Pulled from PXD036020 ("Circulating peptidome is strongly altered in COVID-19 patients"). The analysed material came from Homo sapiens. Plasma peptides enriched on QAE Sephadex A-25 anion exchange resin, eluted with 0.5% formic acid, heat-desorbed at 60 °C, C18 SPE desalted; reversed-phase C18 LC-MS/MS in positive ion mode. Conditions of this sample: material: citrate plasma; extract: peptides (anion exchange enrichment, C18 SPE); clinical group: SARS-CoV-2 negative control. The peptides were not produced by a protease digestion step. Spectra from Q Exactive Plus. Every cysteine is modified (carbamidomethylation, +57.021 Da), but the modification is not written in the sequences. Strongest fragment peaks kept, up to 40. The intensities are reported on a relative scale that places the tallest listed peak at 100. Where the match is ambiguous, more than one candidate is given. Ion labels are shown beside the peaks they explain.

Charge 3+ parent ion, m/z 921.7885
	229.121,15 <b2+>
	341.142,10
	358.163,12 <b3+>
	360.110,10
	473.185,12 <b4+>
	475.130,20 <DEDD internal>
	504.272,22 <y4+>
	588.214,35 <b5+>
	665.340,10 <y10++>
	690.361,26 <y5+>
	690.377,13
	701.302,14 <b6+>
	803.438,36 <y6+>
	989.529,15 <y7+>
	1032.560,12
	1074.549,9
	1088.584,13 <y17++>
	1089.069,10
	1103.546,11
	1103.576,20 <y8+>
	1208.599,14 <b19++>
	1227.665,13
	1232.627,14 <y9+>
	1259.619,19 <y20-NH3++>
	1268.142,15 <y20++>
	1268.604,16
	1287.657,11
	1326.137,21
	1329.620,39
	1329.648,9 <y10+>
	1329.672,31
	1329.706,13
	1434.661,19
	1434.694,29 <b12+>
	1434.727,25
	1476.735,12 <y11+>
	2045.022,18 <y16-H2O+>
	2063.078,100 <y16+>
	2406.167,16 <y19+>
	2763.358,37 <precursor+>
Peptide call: IDEDDIPVRSFFPENWLWRVET, 99%
Error: +3.5 ppm
Observed mass: 2762.344 Da
Order taken from the database: I1-D2, P7-F11, V20-T22